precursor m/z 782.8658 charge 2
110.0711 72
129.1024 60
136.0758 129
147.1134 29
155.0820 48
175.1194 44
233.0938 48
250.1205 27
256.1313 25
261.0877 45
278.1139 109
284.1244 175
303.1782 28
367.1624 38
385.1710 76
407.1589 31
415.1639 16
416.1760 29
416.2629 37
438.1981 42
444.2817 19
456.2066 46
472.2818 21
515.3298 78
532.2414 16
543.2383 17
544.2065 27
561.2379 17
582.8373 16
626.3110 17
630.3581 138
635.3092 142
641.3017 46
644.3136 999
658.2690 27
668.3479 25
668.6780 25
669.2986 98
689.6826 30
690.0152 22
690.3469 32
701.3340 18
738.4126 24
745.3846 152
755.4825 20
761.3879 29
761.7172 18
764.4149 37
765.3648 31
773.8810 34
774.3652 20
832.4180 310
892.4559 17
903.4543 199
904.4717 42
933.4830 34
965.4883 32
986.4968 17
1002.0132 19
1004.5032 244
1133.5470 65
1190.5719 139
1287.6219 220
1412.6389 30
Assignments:
175.1194 → y1 +R
303.1782 → y2 +Q
416.2629 → y3 +L
515.3298 → y4 +V
630.3581 → y5 +D
745.3846 → y6 +N[Deamidated]
832.4180 → y7 +S
903.4543 → y8 +A
1004.5032 → y9 +T
1133.5470 → y10 +E
1190.5719 → y11 +G
1287.6219 → y12 +P
644.3136 → y12^2
701.3340 → y13^2 +N
278.1139 → b2 +YN
986.4968 → y9-H2O
635.3092 → y12-H2O^2
261.0877 → b2-NH3
415.1639 → b4-NH3
544.2065 → b5-NH3
250.1205 → a2
155.0820 → internal-PG
284.1244 → internal-PGE
385.1710 → internal-PGET
456.2066 → internal-PGETA
543.2383 → internal-PGETAS
136.0758 → immonium Y
Sequences that fit:
1. YNPGETASN[Deamidated]DVLQR: secure
Modified residues: deamidation on N9 | Chemical formula: C65H101N19O26 | Mass error: +0.3 ppm | Source protein: Tungsten-containing formylmethanofuran dehydrogenase 2 subunit B (fwdB, Q6LWL8) | Organism: Methanococcus maripaludis | Measured neutral mass: 1563.717 Da

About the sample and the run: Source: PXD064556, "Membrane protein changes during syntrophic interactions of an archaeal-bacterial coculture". Species listed for the study: Nitratidesulfovibrio vulgaris str. Hildenborough and Methanococcus maripaludis S2. Recorded for this sample: treatment: monoculture; material: whole cells; medium: CCMA medium, anaerobic, 37 °C; time: stationary phase. Protease: trypsin. Acquisition details: instrument Orbitrap Exploris 480, fragmentation HCD.